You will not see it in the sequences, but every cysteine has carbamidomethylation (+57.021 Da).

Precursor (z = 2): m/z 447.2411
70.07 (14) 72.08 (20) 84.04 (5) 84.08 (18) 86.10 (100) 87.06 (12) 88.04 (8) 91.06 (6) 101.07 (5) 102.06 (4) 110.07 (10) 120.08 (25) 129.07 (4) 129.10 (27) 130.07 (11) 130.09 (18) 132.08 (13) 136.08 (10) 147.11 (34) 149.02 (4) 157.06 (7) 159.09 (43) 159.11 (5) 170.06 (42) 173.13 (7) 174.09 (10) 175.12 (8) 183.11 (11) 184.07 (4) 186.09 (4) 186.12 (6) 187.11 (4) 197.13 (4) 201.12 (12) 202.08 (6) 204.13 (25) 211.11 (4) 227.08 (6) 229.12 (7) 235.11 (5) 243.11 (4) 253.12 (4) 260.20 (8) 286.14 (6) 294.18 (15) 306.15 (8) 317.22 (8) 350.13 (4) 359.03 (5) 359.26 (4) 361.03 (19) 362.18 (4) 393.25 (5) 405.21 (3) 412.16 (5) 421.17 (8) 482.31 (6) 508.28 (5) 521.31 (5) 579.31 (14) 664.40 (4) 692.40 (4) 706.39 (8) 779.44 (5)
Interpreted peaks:
m/z 147.11: y1
m/z 294.18: y2
m/z 393.25: y3
m/z 508.28: y4
m/z 579.31: y5
m/z 692.40: y6
m/z 779.44: y7
m/z 202.08: b2
m/z 129.10: y1-H2O
m/z 130.09: y1-NH3
m/z 184.07: b2-H2O
m/z 87.06: a1
m/z 174.09: a2
m/z 286.14: int ADV
m/z 72.08: imm(V)
m/z 84.08: imm(K-NH3)
m/z 86.10: imm(L/I)
m/z 88.04: imm(D)
m/z 120.08: imm(F)
Ranked matches:
#1 NSLADVFK: almost certain
Mods: none
Molecular formula: C40H64N10O13
Calculated monoisotopic mass: 892.4654 Da
Matched intensity: 46%
Bonds covered: 7 of 7
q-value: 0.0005
From protein: UDP-glucuronosyltransferase (ugt-21, A0A061AKV1)
Location: 320-327

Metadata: Organisms in this study: Caenorhabditis elegans and Homo sapiens. Digestion protease: trypsin. Mass spectrometer: Q Exactive HF. Fragmentation method: HCD.